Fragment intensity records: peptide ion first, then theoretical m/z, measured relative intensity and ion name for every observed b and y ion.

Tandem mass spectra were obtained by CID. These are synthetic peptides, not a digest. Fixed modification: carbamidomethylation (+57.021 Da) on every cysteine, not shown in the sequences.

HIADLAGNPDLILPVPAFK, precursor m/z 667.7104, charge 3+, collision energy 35
219.111/1 <b4(2+)>
251.150/6 <b2>
281.173/1 <y5(2+)>
294.181/11 <y2>
311.171/4 <b6(2+)>
322.187/4 <b3>
329.700/47 <y6(2+)>
365.218/1 <y3>
386.242/76 <y7(2+)>
396.704/6 <b8(2+)>
437.214/12 <b4>
442.784/6 <y8(2+)>
445.230/8 <b9(2+)>
462.271/178 <y4>
499.326/9 <y9(2+)>
502.743/54 <b10(2+)>
550.298/79 <b5>
556.839/5 <y10(2+)>
559.285/270 <b11(2+)>
561.340/14 <y5>
605.366/162 <y11(2+)>
615.828/564 <b12(2+)>
621.336/30 <b6>
658.392/999 <y6>
662.387/2 <y12(2+)>
672.370/21 <b13(2+)>
678.357/9 <b7>
720.896/31 <b14(2+)>
726.417/4 <y14(2+)>
770.430/202 <b15(2+)>
771.476/495 <y7>
782.958/1 <y15(2+)>
792.400/151 <b8>
818.956/4 <b16(2+)>
840.472/2 <y16(2+)>
854.475/18 <b17(2+)>
875.991/5 <y17(2+)>
884.560/169 <y8>
889.453/8 <b9>
928.009/65 <b18(2+)>
932.533/4 <y18(2+)>
997.644/36 <y9>
1004.480/66 <b10>
1112.671/9 <y10>
1117.564/104 <b11>
1209.724/9 <y11>
1230.648/57 <b12>
1343.732/21 <b13>
1539.853/1 <b15>

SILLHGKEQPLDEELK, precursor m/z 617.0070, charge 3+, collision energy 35
195.123/12 <y3(2+)>
201.123/121 <b2>
260.197/189 <y2>
311.190/3 <b6(2+)>
314.207/213 <b3>
317.158/2 <y5(2+)>
373.700/4 <y6(2+)>
375.237/7 <b7(2+)>
389.239/27 <y3>
427.292/56 <b4>
439.758/21 <b8(2+)>
486.256/67 <y8(2+)>
518.282/180 <y4>
550.777/999 <y9(2+)>
552.314/69 <b10(2+)>
564.350/169 <b5>
608.856/8 <b11(2+)>
614.825/1 <y10(2+)>
621.372/25 <b6>
633.309/142 <y5>
643.335/374 <y11(2+)>
666.370/160 <b12(2+)>
711.865/906 <y12(2+)>
730.891/68 <b13(2+)>
746.393/86 <y6>
749.467/60 <b7>
768.407/444 <y13(2+)>
795.412/384 <b14(2+)>
824.949/606 <y14(2+)>
843.446/751 <y7>
851.954/76 <b15(2+)>
878.509/28 <b8>
881.491/8 <y15(2+)>
971.504/29 <y8>
1006.568/152 <b9>
1100.547/47 <y9>
1103.621/3 <b10>
1216.705/4 <b11>
1228.642/16 <y10>
1285.663/31 <y11>
1331.732/3 <b12>
1422.722/1 <y12>

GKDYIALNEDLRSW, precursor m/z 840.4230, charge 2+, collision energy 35
292.129/24 <y2>
301.151/65 <b3>
381.213/1 <b7(2+)>
448.230/154 <y3>
460.217/3 <y7(2+)>
464.214/69 <b4>
552.278/5 <y9(2+)>
560.269/22 <b10(2+)>
561.314/610 <y4>
577.298/213 <b5>
608.820/1 <y10(2+)>
648.335/150 <b6>
676.341/155 <y5>
690.351/17 <y11(2+)>
694.862/447 <b12(2+)>
738.378/373 <b13(2+)>
761.419/314 <b7>
805.384/186 <y6>
811.912/39 <y13(2+)>
875.462/79 <b8>
919.427/555 <y7>
1004.505/86 <b9>
1032.511/463 <y8>
1103.548/999 <y9>
1119.532/477 <b10>
1216.632/228 <y10>
1232.616/125 <b11>
1379.695/142 <y11>
1388.717/35 <b12>
1475.749/11 <b13>
1494.722/132 <y12>